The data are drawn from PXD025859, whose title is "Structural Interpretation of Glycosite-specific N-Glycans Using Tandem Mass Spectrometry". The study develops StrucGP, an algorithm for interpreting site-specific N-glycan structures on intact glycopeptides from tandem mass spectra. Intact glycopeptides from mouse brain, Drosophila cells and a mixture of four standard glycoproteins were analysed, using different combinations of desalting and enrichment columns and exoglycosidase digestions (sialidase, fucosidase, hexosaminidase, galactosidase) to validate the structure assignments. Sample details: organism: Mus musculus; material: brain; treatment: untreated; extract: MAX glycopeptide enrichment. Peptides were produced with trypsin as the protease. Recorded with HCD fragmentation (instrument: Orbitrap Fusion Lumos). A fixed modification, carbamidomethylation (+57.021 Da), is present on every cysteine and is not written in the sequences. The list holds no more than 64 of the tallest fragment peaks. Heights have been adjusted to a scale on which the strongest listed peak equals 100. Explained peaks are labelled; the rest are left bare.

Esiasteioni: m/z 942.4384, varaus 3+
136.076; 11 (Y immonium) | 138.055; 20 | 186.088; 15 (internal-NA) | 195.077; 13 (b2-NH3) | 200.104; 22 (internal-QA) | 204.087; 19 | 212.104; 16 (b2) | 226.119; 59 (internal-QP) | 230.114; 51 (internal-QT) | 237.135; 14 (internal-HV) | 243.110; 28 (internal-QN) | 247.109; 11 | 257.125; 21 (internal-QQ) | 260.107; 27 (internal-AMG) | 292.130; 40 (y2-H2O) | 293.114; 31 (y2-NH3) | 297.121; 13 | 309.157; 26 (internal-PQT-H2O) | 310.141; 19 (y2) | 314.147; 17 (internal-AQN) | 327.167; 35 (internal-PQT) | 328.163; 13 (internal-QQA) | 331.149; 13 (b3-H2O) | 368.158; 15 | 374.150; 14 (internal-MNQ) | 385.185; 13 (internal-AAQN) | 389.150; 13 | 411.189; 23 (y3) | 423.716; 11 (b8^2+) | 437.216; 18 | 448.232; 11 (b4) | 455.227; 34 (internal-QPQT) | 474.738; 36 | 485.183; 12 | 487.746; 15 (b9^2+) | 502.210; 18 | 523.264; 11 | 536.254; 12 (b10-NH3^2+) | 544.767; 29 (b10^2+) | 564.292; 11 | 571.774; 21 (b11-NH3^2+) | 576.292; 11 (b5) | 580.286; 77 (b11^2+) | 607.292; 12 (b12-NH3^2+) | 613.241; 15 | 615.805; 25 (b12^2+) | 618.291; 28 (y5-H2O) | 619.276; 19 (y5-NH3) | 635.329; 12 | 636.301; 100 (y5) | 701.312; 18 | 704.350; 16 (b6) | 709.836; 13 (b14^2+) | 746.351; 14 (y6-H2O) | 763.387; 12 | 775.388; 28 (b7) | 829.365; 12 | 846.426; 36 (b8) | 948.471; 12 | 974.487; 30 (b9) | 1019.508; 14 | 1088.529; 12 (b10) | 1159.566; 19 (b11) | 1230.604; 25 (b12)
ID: NPHVQQAAQNAAMGAAQGAMNQPQTQY 0.99
Mods: none | Elemental formula: C116H181N39O40S2 | Error: +5.8 ppm | Intensity explained: 79% | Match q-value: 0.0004 | Cleavage: one end was not made by the enzyme | Order taken from the database: N1-P2, H3-V4, M13-G14, A15-Q22, P23-Q24, Q26-Y27